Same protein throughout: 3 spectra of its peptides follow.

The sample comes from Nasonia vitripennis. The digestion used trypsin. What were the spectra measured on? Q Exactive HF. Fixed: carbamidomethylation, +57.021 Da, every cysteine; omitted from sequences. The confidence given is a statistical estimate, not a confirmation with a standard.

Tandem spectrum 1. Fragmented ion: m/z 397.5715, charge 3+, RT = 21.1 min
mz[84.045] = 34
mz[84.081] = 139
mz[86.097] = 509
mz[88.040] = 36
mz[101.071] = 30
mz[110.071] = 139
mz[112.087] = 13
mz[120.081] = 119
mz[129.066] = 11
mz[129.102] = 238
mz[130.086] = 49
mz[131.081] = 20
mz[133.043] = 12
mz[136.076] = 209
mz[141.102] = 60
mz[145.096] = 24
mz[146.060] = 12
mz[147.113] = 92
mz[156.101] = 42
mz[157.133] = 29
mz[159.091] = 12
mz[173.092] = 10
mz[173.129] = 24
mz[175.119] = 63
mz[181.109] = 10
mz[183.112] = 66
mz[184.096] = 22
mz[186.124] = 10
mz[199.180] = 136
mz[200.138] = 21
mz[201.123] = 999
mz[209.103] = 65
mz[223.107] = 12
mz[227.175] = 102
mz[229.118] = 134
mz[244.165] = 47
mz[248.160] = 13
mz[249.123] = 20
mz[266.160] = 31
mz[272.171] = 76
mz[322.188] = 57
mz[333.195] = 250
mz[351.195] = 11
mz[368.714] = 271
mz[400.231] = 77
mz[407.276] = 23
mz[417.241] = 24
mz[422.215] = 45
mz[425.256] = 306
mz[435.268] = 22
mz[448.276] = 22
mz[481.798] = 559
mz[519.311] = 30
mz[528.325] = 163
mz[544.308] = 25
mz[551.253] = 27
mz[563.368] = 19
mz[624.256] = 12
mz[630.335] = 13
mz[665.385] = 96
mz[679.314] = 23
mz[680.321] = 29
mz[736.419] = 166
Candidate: DIILAHKQPR, 0.99
Peak identities:
imm. Q-NH3 84.045
imm. K-NH3 84.081
imm. L/I 86.097
a1 88.040
imm. Q 101.071
imm. H 110.071
imm. R-NH3 112.087
y1 175.119
int. AH-CO 181.109
int. II-CO 199.180
a2 201.123
int. AH 209.103
int. II 227.175
b2 229.118
int. HK 266.160
y2 272.171
int. LAH 322.188
y5++ 333.195
y6++ 368.714
y3 400.231
y7++ 425.256
int. ILAH 435.268
y8++ 481.798
y4 528.325
y5 665.385
y6 736.419

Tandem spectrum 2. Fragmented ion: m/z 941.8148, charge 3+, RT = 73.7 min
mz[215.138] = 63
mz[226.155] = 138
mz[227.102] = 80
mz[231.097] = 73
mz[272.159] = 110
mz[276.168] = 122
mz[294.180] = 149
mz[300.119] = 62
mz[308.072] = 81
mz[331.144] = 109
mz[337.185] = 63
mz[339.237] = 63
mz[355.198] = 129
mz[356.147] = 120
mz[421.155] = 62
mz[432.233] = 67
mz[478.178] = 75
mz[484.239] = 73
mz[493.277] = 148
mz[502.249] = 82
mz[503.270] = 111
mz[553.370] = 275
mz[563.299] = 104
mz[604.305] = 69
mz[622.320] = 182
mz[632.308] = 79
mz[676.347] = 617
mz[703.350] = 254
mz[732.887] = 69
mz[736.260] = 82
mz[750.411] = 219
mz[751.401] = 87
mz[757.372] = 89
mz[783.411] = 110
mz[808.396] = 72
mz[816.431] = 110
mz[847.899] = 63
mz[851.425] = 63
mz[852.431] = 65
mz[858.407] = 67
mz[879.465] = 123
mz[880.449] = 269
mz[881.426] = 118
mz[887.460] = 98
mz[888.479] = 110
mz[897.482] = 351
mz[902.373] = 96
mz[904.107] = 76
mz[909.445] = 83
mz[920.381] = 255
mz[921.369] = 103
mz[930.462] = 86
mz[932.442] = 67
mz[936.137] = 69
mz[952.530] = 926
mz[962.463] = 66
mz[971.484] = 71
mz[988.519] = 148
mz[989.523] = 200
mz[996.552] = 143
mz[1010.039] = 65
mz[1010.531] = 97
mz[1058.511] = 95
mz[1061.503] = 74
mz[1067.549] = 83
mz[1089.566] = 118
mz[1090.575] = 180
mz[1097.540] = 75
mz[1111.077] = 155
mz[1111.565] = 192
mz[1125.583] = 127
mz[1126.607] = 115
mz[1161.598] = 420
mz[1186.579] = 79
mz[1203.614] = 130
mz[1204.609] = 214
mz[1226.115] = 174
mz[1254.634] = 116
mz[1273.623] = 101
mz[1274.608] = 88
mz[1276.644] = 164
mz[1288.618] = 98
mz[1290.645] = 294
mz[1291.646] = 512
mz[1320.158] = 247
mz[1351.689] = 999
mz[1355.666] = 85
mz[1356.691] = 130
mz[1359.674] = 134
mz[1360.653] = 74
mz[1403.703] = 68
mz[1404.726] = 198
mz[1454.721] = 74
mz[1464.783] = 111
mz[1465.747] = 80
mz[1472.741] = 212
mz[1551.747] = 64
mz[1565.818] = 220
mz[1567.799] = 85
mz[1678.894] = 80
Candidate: LASTETSDDPKITLPEEVFKEAQFK, 0.99
Peak identities:
int. IT 215.138
int. PK 226.155
int. PE 227.102
int. TE 231.097
b3 272.159
y2-H2O 276.168
y2 294.180
int. PKI 339.237
b4-H2O 355.198
int. PEE 356.147
b5-H2O 484.239
y4 493.277
b5 502.249
int. PKITL 553.370
y9++ 563.299
y5-H2O 604.305
y5 622.320
y11++ 676.347
y12++ 732.887
y6 750.411
y13++ 783.411
y22+++ 851.425
y7-H2O 879.465
y7-NH3 880.449
y7 897.482
b9-H2O 902.373
b9 920.381
prec-NH3+++ 936.137
y16++ 952.530
y8 996.552
y17++ 1010.039
y18++ 1067.549
y19++ 1111.077
y9 1125.583
y20++ 1161.598
y21++ 1226.115
y10 1254.634
y22++ 1276.644
y23++ 1320.158
y11 1351.689
y24++ 1355.666
b13 1359.674
b14-H2O 1454.721
y12 1464.783
b14 1472.741
y13 1565.818
y14 1678.894
Looks chimeric with: AVCM(+15.99)LSNTTAIAEAWAR, charge 2, m/z 940.95; its peaks: b3 331.144, y3 432.233, b4 478.178, y4 503.270, y6 703.350, y7 816.431, y9 988.519, y10 1089.566, y11 1203.614, y12 1290.645

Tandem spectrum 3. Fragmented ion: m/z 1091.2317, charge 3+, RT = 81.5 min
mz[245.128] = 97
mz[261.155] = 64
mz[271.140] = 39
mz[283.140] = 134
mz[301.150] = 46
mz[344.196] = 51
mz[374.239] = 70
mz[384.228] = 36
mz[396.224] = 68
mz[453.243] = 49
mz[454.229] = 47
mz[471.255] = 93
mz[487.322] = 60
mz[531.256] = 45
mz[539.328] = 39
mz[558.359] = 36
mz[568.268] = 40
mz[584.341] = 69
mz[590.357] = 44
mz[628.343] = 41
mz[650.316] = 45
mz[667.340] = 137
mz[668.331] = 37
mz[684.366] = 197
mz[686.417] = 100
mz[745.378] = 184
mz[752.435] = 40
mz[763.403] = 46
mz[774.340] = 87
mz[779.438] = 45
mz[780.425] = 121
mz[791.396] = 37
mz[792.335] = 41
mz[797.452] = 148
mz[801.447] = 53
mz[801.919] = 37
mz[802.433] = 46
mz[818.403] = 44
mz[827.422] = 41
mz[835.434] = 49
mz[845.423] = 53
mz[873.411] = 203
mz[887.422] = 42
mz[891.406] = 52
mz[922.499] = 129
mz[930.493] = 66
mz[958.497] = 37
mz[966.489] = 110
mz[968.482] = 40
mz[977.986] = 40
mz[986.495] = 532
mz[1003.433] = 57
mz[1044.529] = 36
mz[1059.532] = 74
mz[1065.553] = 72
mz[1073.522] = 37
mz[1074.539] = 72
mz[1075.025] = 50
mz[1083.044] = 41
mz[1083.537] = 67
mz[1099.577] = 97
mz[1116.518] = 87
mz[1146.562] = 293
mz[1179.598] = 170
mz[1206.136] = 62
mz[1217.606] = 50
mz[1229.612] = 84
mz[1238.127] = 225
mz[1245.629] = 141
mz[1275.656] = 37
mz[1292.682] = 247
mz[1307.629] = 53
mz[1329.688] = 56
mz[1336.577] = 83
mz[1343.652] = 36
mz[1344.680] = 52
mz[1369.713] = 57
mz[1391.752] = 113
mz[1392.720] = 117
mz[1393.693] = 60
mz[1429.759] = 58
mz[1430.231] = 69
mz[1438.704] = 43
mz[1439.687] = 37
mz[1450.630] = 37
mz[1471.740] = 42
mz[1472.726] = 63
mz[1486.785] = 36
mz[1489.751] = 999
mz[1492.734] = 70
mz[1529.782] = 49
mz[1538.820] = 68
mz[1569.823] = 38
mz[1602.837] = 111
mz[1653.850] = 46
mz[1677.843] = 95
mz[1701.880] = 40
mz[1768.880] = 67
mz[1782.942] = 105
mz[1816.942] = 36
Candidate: NVSLGNVIPASM(+15.99)KQDVIPFVSEEDQALLNK, 0.99
Peak identities:
int. PF 245.128
y2 261.155
int. GNV 271.140
b3-H2O 283.140
b3 301.150
int. PFV 344.196
y3 374.239
b4-H2O 396.224
b5-H2O 453.243
b5-NH3 454.229
b5 471.255
y4 487.322
int. PASM(+15.99)K 531.256
y5 558.359
b6-NH3 568.268
b7-NH3 667.340
b7 684.366
y6 686.417
y13++ 745.378
b8-H2O 779.438
b8-NH3 780.425
b8 797.452
y7 801.447
y14++ 801.919
b16++ 835.434
y8 930.493
y9 1059.532
y10 1146.562
y22-NH3++ 1229.612
y22++ 1238.127
y11 1245.629
y13-H2O 1471.740
y13-NH3 1472.726
y13 1489.751
y28++ 1529.782
y14 1602.837
b17 1782.942
y16 1816.942
Looks chimeric with: LDSVDDFVLNVNFDSDKLK, charge 2, m/z 1092.05; its peaks: b7 792.335, b8 891.406, y8 966.489, y9 1065.553, y10 1179.598, b11 1217.606, y11 1292.682, y12 1391.752, y13 1538.820, y14 1653.850, y15 1768.880

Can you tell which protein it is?
Dipeptidyl peptidase 3 (100117644, A0A7M7H393).

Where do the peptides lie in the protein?
LASTETSDDPKITLPEEVFKEAQFK (274-298), NVSLGNVIPASMKQDVIPFVSEEDQALLNK (459-488), DIILAHKQPR (709-718).

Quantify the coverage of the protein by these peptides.
8% of the sequence (65 out of 781 residues).